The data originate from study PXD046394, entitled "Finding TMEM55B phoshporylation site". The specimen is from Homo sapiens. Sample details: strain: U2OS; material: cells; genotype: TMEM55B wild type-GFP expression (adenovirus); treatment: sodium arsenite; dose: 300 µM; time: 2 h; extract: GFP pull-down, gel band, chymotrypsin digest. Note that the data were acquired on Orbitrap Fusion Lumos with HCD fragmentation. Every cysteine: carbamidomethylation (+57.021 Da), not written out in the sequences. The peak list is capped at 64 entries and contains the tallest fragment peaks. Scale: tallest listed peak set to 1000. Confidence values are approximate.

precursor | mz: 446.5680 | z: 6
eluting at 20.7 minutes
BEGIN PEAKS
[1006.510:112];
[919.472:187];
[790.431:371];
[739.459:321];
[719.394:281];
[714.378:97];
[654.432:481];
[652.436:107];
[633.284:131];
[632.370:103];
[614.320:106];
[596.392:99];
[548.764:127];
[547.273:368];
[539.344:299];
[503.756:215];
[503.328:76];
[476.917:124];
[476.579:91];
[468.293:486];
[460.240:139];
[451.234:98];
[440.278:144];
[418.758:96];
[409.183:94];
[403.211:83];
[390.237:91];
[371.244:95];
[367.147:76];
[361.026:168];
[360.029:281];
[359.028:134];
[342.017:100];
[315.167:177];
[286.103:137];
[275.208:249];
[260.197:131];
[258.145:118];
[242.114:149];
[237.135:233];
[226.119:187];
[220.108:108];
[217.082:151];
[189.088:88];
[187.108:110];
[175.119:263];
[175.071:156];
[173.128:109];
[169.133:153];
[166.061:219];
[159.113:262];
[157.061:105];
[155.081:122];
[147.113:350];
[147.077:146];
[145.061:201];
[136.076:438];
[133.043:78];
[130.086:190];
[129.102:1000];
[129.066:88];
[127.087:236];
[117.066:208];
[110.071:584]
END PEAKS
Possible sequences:
1. IPSSHPVSLNSQPSHCHNVKPPVR (highly likely)
Modified residues: only the fixed ones
Mass error: +3.2 ppm
Share of listed intensity explained: 16%
Backbone bonds with an ion: 6 of 23
Protein match: E3 ubiquitin-protein ligase CBL-B (CBLB, Q13191)
Protein positions: 711-734
Observed mass: 2673.364 Da
Stretches of unproven order: I1-S8, L9-Q12, P13-V19, P22-V23
Annotated peaks: 110.071 (imm(H)) | 133.043 (imm(C(cam))) | 175.119 (y1) | 371.244 (y3) | 403.211 (b8++) | 468.293 (y4) | 476.579 (y12+++) | 476.917 (y12+++ isotope) | 596.392 (y5) | 714.378 (y12++)